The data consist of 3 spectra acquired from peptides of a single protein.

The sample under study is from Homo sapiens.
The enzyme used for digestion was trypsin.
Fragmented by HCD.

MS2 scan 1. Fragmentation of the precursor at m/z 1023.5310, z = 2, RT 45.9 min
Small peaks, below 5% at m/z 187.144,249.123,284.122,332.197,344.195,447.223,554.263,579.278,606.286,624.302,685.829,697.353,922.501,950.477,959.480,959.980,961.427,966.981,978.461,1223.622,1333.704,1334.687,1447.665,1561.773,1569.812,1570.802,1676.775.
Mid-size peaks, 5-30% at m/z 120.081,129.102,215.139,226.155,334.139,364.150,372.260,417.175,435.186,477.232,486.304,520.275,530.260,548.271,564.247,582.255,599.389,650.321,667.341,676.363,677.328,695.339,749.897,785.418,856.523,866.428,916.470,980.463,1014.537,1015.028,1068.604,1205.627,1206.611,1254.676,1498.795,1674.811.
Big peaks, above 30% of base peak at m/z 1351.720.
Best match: ITFDAFPGEPDKELNPKK, probability 0.99
Annotated peaks:
372.260  y3
486.304  y4
599.389  y5
856.523  y7
1068.604  y9
1254.676  y11
1351.720  y12
676.363  y12++
1498.795  y13
749.897  y13++
1569.812  y14
785.418  y14++
916.470  y16++
966.981  y17++
215.139  b2
477.232  b4
548.271  b5
695.339  b6
978.461  b9
1447.665  b13
1674.811  b15
950.477  b17++
129.102  y1-H2O
1333.704  y12-H2O
1334.687  y12-NH3
344.195  b3-H2O
530.260  b5-H2O
677.328  b6-H2O
187.144  a2
520.275  a5
667.341  a6
1014.537  prec-H2O++
1015.028  prec-NH3++
226.155  PK internal
249.123  TF internal
284.122  PGE internal
334.139  FDA internal
364.150  TFD internal
435.186  TFDA internal
624.302  PGEPDK internal
697.353  PDKELN internal
120.081  imm(F)
1570.802  y14 iso1

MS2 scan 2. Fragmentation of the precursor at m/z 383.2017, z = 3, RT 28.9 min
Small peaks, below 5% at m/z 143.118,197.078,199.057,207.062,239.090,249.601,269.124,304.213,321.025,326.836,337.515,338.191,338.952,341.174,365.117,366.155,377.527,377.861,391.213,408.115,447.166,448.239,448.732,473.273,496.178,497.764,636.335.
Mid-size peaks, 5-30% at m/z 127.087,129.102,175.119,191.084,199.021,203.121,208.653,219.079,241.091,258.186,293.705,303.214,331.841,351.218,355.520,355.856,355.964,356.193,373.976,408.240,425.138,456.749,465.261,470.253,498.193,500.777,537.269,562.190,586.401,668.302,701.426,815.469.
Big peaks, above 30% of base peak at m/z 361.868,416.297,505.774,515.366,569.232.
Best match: M(+15.99)ANNDAVLKR, probability 0.99
Annotated peaks:
175.119  y1
303.214  y2
416.297  y3
208.653  y3++
515.366  y4
258.186  y4++
586.401  y5
293.705  y5++
701.426  y6
351.218  y6++
815.469  y7
408.240  y7++
465.261  y8++
500.777  y9++
219.079  b2
447.166  b4
562.190  b5
456.749  y8-NH3++
269.124  b3-CH4SO
498.193  b5-CH4SO
569.232  b6-CH4SO
668.302  b7-CH4SO
191.084  a2
361.868  prec-CH4SO+++
377.527  prec-NH3+++

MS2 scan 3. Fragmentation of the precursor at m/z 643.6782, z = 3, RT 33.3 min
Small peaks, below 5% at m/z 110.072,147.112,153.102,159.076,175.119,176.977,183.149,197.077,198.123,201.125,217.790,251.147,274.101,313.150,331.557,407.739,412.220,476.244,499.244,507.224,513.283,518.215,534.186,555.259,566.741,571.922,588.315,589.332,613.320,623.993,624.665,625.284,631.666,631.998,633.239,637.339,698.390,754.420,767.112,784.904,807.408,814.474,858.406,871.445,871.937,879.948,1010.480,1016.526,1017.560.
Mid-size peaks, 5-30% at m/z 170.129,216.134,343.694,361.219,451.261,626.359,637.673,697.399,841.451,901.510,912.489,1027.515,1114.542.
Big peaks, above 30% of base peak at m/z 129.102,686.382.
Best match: (+42.01)-KQQSIAGSADSKPIDVSR, probability 0.90
Annotated peaks:
175.119  y1
361.219  y3
476.244  y4
589.332  y5
686.382  y6
343.694  y6++
814.474  y7
407.739  y7++
901.510  y8
451.261  y8++
1016.526  y9
879.948  y17++
698.390  b6
784.904  b15++
807.408  y16-NH3++
871.445  y17-NH3++
1010.480  b10-H2O
613.320  b12-H2O++
637.673  prec-H2O+++
159.076  SA internal
198.123  SK-H2O internal
216.134  SK internal
274.101  SAD internal

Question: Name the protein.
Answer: Aminoacyl tRNA synthase complex-interacting multifunctional protein 1 (AIMP1, Q12904).

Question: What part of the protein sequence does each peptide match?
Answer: MANNDAVLKR (1-10), KQQSIAGSADSKPIDVSR (137-154), ITFDAFPGEPDKELNPKK (251-268).

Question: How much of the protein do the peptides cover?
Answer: Coverage: 46 of 312 residues, 15%.